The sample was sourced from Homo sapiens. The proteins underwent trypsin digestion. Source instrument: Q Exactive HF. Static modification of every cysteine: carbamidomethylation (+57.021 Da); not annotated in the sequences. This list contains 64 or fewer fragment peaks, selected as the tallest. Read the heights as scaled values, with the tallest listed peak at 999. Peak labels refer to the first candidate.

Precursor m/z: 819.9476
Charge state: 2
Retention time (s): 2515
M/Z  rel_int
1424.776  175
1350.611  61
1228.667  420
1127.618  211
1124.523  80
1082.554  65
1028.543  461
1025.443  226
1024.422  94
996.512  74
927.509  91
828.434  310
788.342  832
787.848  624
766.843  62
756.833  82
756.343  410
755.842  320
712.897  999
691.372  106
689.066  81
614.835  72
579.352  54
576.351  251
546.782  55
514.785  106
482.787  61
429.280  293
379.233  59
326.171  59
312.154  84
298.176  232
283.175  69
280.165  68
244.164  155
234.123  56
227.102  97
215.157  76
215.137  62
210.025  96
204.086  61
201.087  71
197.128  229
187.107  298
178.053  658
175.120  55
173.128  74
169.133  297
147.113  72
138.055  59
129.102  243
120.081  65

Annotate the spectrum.
y1 +K (147.11), y4 +PGK (429.28), y5 +F (576.35), y6 +D (691.37), y7 +H (828.43), y8 +V (927.51), y9 +T (1028.54), y10 +V (1127.62), y11 +T (1228.67), y11 2+ (614.84), y13 +PV (1424.78), y13 2+ (712.90), b3 +DVP (312.15), y1-H2O (129.10), a2 (187.11), VP-CO internal (169.13), VP internal (197.13), PVT-H2O internal (280.17), PGK internal (283.18), PVT internal (298.18), F immonium (120.08)

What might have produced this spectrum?
#1 DVPVTVTVHDFPGKK	almost certain, 99%

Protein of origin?
Complement C3 (C3, P01024), residues 52 to 66.